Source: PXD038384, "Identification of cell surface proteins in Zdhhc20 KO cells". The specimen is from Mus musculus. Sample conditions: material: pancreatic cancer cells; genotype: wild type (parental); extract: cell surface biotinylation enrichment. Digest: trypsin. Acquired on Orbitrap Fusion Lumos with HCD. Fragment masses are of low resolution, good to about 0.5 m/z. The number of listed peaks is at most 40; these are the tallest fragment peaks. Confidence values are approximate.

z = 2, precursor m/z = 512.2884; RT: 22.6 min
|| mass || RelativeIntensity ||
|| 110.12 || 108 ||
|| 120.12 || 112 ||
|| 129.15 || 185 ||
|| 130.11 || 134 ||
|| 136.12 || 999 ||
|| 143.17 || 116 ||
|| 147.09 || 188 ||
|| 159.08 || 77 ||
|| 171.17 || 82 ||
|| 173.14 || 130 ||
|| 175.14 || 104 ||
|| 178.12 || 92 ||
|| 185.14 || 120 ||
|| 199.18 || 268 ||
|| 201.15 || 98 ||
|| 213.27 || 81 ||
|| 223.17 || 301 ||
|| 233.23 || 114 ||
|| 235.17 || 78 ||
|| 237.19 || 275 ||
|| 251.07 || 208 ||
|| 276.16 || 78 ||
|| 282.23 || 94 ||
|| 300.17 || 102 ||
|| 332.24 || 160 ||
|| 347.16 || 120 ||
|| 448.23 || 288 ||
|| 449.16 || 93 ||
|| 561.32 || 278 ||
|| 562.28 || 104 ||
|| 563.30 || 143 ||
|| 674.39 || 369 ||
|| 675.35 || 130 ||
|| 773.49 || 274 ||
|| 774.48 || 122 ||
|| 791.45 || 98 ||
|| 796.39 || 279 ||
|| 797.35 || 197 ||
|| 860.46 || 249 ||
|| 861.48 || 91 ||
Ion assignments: 129.15 (y1-H2O+); 147.09 (y1+); 223.17 (a2+); 251.07 (b2+); 276.16 (y2+); 332.24 (b3-H2O+); 347.16 (y3+); 448.23 (y4+); 449.16 (y4+ isotope); 561.32 (y5+); 562.28 (y5+ isotope); 674.39 (y6+); 675.35 (y6+ isotope); 773.49 (y7+); 774.48 (y7+ isotope); 860.46 (y8+); 861.48 (y8+ isotope)
First choice: YSVLITAEK 99%
Elemental formula: C47H78N10O15
Intensity explained: 45%
Protein match: Prostaglandin F2 receptor negative regulator (Ptgfrn, Q9WV91)
Precursor neutral mass: 1022.562 Da